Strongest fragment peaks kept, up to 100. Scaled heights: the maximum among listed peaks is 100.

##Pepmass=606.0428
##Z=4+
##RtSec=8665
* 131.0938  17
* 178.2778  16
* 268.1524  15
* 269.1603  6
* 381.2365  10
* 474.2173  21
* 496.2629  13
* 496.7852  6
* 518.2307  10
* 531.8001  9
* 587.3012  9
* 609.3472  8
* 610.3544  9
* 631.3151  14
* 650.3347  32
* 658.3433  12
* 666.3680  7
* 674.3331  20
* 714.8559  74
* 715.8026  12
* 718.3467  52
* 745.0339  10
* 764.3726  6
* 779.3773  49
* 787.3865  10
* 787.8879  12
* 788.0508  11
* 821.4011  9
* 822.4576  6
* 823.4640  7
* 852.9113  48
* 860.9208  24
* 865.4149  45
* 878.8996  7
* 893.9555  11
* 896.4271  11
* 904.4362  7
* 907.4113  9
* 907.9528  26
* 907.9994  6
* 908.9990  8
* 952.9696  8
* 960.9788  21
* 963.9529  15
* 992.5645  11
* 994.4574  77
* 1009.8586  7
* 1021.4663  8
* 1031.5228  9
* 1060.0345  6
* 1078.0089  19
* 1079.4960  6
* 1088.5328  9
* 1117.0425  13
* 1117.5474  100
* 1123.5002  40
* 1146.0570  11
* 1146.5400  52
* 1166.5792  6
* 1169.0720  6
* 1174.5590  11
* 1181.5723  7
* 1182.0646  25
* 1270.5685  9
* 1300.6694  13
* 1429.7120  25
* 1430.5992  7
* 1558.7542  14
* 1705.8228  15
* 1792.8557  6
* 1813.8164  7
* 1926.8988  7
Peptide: DGDGRISFEEFC[+57.0215]AVVGGLDIHK
Estimated confidence: 99%
Modifications: carbamidomethylation on C12
Chemical formula: C105H161N29O35S
Error: -0.4 ppm
Cleavages seen: 16 of 21
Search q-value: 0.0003
Protein: Calcineurin subunit B type 1 (Ppp3r1, Q63810)
Location: 143-164
Measured neutral mass: 2420.142 Da
Order not fixed by the main ion series: D1-G2, D3-R5, A13-V14, V15-G16
Annotation: z1 = 131.0938; z2 = 268.1524; z2+H = 269.1603; z3 = 381.2365; z4 = 496.2629; z10^2 = 496.7852; c5 = 518.2307; z5 = 609.3472; z5+H = 610.3544; c6 = 631.3151; z12^2 = 650.3347; z6 = 666.3680; z13^2 = 714.8559; c12^2 = 715.8026; c7 = 718.3467; z20^3 = 745.0339; z14^2 = 779.3773; z8 = 822.4576; z8+H = 823.4640; z15^2 = 852.9113; c8 = 865.4149; c16^2 = 878.8996; z16^2 = 896.4271; c17^2 = 907.4113; z17^2 = 952.9696; c18^2 = 963.9529; z10 = 992.5645; c9 = 994.4574; c19^2 = 1021.4663; c20^2 = 1078.0089; z20^2 = 1117.0425; c10 = 1123.5002; c21^2 = 1146.5400; c11 = 1270.5685; z12+H = 1300.6694; z13+H = 1429.7120; c12 = 1430.5992; z14+H = 1558.7542; z15+H = 1705.8228; z16+H = 1792.8557; c17 = 1813.8164; c18 = 1926.8988

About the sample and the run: The sample comes from Mus musculus. Experimental condition: material: hippocampal synaptosomes; treatment: DSSO cross-linking. enzyme=trypsin. Fragmentation was carried out by ETD, with LTQ Orbitrap as the instrument.